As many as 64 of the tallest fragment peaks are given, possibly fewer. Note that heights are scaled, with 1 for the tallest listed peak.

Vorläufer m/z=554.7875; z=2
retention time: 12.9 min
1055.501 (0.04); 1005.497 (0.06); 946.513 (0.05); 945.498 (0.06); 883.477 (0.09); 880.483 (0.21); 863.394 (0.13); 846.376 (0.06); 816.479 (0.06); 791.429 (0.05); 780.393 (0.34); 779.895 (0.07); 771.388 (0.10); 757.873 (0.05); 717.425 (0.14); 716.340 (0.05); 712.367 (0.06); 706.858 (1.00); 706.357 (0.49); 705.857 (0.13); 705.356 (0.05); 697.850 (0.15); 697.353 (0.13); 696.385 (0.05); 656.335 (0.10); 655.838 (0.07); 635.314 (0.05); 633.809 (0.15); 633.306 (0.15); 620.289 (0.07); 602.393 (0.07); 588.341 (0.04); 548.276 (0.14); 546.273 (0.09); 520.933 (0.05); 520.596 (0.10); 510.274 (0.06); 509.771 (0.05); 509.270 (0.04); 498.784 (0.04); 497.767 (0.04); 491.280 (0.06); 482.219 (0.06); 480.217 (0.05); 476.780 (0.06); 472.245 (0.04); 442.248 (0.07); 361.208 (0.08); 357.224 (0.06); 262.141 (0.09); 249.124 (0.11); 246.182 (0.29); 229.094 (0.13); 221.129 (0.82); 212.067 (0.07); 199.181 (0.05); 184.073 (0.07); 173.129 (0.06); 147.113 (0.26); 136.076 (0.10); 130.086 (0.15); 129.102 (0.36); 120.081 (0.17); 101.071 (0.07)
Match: NNYDLKDVK 99%
Modifications: none
Error: +4.0 ppm
Cleavages seen: 7 of 8
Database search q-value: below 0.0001
From protein: Probable chemotaxis-related protein (MMP0932, Q6LYQ6)
Residues: 29-37
Protein's organism: Methanococcus maripaludis
Measured neutral mass: 1107.560 Da
Residues the ladder does not order: L5-K6
Explained peaks: 129.10 [y1-H2O], 130.09 [y1-NH3], 136.08 [imm. Y], 147.11 [y1], 212.07 [b2-NH3], 229.09 [b2], 246.18 [y2], 361.21 [y3], 472.25 [internal-DLKD], 497.77 [y8 2+], 546.27 [p-NH3 2+], 602.39 [y5], 717.43 [y6], 846.38 [b7-NH3], 863.39 [b7], 880.48 [y7]

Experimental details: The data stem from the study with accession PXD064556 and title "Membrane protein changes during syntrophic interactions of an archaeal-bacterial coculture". Species listed for the study: Nitratidesulfovibrio vulgaris str. Hildenborough and Methanococcus maripaludis S2. Conditions of this sample: treatment: monoculture; material: whole cells; medium: CCMA medium, anaerobic, 37 °C; time: stationary phase. Enzyme: trypsin. Instrument and fragmentation method: Orbitrap Exploris 480, HCD.